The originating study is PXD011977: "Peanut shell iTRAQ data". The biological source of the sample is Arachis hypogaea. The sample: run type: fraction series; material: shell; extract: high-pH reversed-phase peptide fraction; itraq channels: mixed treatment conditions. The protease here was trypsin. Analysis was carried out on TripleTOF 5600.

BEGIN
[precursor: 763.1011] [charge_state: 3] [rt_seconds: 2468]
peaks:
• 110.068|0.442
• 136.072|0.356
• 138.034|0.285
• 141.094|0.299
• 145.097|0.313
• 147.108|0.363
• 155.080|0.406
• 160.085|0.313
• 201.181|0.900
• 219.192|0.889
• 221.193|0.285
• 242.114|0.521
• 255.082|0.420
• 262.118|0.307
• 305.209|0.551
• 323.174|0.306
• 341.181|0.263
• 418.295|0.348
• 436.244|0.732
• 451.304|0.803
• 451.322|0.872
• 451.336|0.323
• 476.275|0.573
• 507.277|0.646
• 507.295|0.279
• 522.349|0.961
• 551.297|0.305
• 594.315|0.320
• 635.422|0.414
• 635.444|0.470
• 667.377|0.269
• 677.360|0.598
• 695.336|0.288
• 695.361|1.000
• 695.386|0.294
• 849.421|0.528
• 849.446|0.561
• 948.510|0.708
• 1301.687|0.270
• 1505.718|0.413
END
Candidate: [iTRAQ8plex]-MASTPGVSATLFNALAK[iTRAQ8plex] (confidence 99%)
Modifications: an iTRAQ 8-plex tag on the N-terminus and an iTRAQ 8-plex tag on K17; Molecular formula: C88[13C]14H171N25[15N]2O29S; Monoisotopic mass: 2286.2867 Da; Precursor error: -2.3 ppm; Matched intensity: 33%; Bonds covered: 8 of 16; Precursor neutral mass: 2286.281 Da; Order not fixed by the main ion series: M1-A2, P5-G6, S8-A14
Assigned peaks: 341.181: PGVS internal, 451.322: y1, 507.295: b2, 522.349: y2, 594.315: b3, 635.444: y3, 667.377: a4, 677.360: b4-H2O, 695.361: b4, 849.446: b6, 948.510: b7